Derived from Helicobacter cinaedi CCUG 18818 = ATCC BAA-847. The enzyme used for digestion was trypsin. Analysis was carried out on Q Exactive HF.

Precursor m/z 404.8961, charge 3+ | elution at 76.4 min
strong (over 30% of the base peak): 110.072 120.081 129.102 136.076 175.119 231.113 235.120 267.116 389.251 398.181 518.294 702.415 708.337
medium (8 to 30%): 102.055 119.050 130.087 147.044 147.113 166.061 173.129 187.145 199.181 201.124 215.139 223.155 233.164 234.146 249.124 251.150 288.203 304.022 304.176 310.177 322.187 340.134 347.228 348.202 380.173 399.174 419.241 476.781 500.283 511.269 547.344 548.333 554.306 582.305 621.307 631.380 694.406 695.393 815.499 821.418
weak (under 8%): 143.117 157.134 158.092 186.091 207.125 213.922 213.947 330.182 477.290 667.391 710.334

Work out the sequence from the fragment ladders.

With m/z 404.8961 and charge 3+, the precursor has a neutral mass of 1211.666 Da.

Series: y; read from: C-terminus; start: water plus a proton (19.018):
y1 175.119: +156.101 = R
y2 288.203: +113.084 = L/I
y3 389.251: +101.048 = T
y4 518.294: +129.043 = E
y5 631.380: +113.086 = L/I
y6 702.415: +71.035 = A
y7 815.499: +113.084 = L/I
MH+ - last y ion: 397.17 = a gap (residues unknown)

For the b series, read from the N-terminus and start from a proton (1.007):
b? 398.181: +397.174 = a gap (residues unknown)
b? 511.269: +113.088 = L/I
b? 582.305: +71.036 = A
b? 695.393: +113.088 = L/I

Result: {397.174}LALETLR, incomplete where a mass is shown. Any L could be I.

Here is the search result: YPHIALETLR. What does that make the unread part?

YPH weighs 397.175, for the gap of 397.174.
Calculated mass 1211.666 Da; observed 1211.666 Da.

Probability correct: 99%
Peaks accounted for: 175.119 [y1], 288.203 [y2], 389.251 [y3], 518.294 [y4], 631.380 [y5], 702.415 [y6], 815.499 [y7], 476.781 [y8++], 398.181 [b3], 511.269 [b4], 582.305 [b5], 695.393 [b6], 348.202 [b6++], 158.092 [y1-NH3], 500.283 [y4-H2O], 380.173 [b3-H2O], 554.306 [a5], 667.391 [a6], 187.145 [internal TL-CO], 207.125 [internal PH-CO], 215.139 [internal TL], 223.155 [internal HI-CO], 235.120 [internal PH], 251.150 [internal HI], 322.187 [internal HIA], 419.241 [internal PHIA], 102.055 [imm. E], 110.072 [imm. H], 136.076 [imm. Y]